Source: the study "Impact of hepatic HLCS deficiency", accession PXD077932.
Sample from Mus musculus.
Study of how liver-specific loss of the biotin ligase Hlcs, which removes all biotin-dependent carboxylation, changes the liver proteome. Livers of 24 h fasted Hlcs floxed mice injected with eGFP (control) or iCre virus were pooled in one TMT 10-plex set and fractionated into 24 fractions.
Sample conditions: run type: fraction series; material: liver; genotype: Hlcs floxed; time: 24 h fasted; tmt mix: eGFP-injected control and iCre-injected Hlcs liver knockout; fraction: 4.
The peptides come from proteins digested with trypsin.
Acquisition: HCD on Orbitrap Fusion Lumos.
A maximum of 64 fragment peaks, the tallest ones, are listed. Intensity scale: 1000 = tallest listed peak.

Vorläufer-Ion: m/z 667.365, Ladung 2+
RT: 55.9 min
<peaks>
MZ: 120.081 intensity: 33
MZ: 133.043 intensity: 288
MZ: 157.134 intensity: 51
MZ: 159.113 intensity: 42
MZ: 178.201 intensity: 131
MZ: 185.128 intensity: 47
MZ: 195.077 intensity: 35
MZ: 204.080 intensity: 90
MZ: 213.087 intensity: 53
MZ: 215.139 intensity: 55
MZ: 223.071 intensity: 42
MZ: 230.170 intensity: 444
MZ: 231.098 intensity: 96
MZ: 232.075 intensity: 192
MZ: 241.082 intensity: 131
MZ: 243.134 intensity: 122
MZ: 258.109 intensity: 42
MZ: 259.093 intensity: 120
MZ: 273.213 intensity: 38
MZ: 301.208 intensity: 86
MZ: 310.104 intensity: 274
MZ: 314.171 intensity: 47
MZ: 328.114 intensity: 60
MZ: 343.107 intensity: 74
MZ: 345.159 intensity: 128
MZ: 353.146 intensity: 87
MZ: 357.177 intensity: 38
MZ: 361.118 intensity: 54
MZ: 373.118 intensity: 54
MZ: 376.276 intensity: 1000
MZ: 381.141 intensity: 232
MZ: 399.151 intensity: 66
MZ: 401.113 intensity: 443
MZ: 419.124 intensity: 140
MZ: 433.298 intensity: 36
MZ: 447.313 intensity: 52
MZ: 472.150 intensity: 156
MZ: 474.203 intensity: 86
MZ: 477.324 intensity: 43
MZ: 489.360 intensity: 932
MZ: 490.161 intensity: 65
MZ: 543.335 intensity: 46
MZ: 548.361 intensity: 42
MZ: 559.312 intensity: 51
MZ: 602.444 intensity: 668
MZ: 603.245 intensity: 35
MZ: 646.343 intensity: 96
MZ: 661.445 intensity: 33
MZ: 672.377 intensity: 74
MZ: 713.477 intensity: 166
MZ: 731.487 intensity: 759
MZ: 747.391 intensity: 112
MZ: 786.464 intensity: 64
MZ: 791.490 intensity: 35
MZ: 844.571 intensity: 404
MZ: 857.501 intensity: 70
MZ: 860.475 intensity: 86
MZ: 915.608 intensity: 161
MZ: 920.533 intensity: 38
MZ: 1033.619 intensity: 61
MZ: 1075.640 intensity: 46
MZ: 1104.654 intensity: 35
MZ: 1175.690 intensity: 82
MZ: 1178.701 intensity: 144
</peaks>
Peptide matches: {"EEC[+57.0215]ALEIIK[+229.1629]": "high"}
PTMs: carbamidomethylation on C3 and a TMT 6/10/11-plex tag on K9 | Backbone bonds with an ion: 7 of 8 | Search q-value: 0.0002
Peak labels:
<peaks>
MZ: 120.081 intensity: 33 id: none
MZ: 133.043 intensity: 288 id: Imm-C(cam)
MZ: 157.134 intensity: 51 id: internal-AL-CO
MZ: 159.113 intensity: 42 id: none
MZ: 178.201 intensity: 131 id: none
MZ: 185.128 intensity: 47 id: internal-AL
MZ: 195.077 intensity: 35 id: none
MZ: 204.080 intensity: 90 id: internal-C[+57.0215]A-CO
MZ: 213.087 intensity: 53 id: none
MZ: 215.139 intensity: 55 id: internal-LE-CO
MZ: 223.071 intensity: 42 id: none
MZ: 230.170 intensity: 444 id: intact tag
MZ: 231.098 intensity: 96 id: a2+
MZ: 232.075 intensity: 192 id: internal-C[+57.0215]A
MZ: 241.082 intensity: 131 id: b2-H2O+
MZ: 243.134 intensity: 122 id: internal-LE
MZ: 258.109 intensity: 42 id: none
MZ: 259.093 intensity: 120 id: b2+
MZ: 273.213 intensity: 38 id: none
MZ: 301.208 intensity: 86 id: none
MZ: 310.104 intensity: 274 id: none
MZ: 314.171 intensity: 47 id: internal-ALE
MZ: 328.114 intensity: 60 id: none
MZ: 343.107 intensity: 74 id: internal-EC[+57.0215]A-H2O
MZ: 345.159 intensity: 128 id: internal-C[+57.0215]AL
MZ: 353.146 intensity: 87 id: none
MZ: 357.177 intensity: 38 id: none
MZ: 361.118 intensity: 54 id: internal-EC[+57.0215]A
MZ: 373.118 intensity: 54 id: none
MZ: 376.276 intensity: 1000 id: y1+
MZ: 381.141 intensity: 232 id: none
MZ: 399.151 intensity: 66 id: none
MZ: 401.113 intensity: 443 id: b3-H2O+
MZ: 419.124 intensity: 140 id: b3+
MZ: 433.298 intensity: 36 id: none
MZ: 447.313 intensity: 52 id: none
MZ: 472.150 intensity: 156 id: b4-H2O+
MZ: 474.203 intensity: 86 id: internal-EC[+57.0215]AL
MZ: 477.324 intensity: 43 id: none
MZ: 489.360 intensity: 932 id: y2+
MZ: 490.161 intensity: 65 id: b4+
MZ: 543.335 intensity: 46 id: none
MZ: 548.361 intensity: 42 id: none
MZ: 559.312 intensity: 51 id: none
MZ: 602.444 intensity: 668 id: y3+
MZ: 603.245 intensity: 35 id: b5+
MZ: 646.343 intensity: 96 id: none
MZ: 661.445 intensity: 33 id: none
MZ: 672.377 intensity: 74 id: none
MZ: 713.477 intensity: 166 id: y4-H2O+
MZ: 731.487 intensity: 759 id: y4+
MZ: 747.391 intensity: 112 id: none
MZ: 786.464 intensity: 64 id: none
MZ: 791.490 intensity: 35 id: none
MZ: 844.571 intensity: 404 id: y5+
MZ: 857.501 intensity: 70 id: none
MZ: 860.475 intensity: 86 id: none
MZ: 915.608 intensity: 161 id: y6+
MZ: 920.533 intensity: 38 id: none
MZ: 1033.619 intensity: 61 id: none
MZ: 1075.640 intensity: 46 id: y7+
MZ: 1104.654 intensity: 35 id: none
MZ: 1175.690 intensity: 82 id: none
MZ: 1178.701 intensity: 144 id: none
</peaks>